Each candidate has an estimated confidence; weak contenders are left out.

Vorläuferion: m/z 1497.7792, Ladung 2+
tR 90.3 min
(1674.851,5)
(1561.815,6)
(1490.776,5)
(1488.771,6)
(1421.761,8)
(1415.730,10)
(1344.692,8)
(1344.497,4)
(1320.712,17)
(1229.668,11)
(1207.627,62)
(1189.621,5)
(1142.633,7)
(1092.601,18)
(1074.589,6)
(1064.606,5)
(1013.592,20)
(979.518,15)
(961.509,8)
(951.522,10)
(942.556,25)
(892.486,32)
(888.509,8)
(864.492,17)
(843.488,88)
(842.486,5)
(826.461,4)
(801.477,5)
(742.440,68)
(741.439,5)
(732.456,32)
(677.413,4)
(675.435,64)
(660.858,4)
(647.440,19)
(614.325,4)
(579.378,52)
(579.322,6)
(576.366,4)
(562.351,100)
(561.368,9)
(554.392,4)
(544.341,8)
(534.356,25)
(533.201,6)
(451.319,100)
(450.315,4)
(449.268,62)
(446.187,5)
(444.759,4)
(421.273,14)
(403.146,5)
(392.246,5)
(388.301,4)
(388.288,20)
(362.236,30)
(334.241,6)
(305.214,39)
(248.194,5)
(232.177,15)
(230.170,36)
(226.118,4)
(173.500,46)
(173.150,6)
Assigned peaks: 451.319 y1 +K(tmtpro), 579.378 y2 +Q, 742.440 y3 +Y, 843.488 y4 +T, 942.556 y5 +V, 1013.592 y6 +A, 1142.633 y7 +E, 1229.668 y8 +S, 1344.692 y9 +D, 1415.730 y10 +A, 1674.851 y13 +TSA, 362.236 b1 +(tmtpro)-G, 449.268 b2 +S, 562.351 b3 +L, 675.435 b4 +L, 732.456 b5 +G, 892.486 b6 +C(cam), 979.518 b7 +S, 1092.601 b8 +I, 1207.627 b9 +D, 1320.712 b10 +I, 1421.761 b11 +T, 561.368 y2-H2O, 826.461 y4-NH3, 544.341 b3-H2O, 961.509 b7-H2O, 1074.589 b8-H2O, 1189.621 b9-H2O, 1490.776 b12-H2O, 1561.815 b13-H2O, 334.241 a1, 421.273 a2, 534.356 a3, 647.440 a4, 864.492 a6, 951.522 a7, 1064.606 a8, 1488.771 prec-H2O++, 403.146 internal ADSE, 305.214 whole tag
Candidate sequences: {"(tmtpro)-GSLLGC(cam)SIDITSAADSEAVTYQK(tmtpro)": "almost certain, 99%"}
Elemental formula: C116[13C]14H214N28[15N]4O45S; Precursor error: -2.5 ppm; Intensity explained: 83%; Bonds covered: 21 of 22; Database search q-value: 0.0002; Protein: Calpain-2 catalytic subunit (Capn2, Q07009); Order taken from the database: S12-A13

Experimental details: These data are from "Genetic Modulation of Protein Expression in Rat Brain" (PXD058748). The sample comes from Rattus norvegicus. Conditions of this sample: material: whole brain. Proteins were digested with trypsin. Spectra were recorded on Orbitrap Fusion using HCD fragmentation.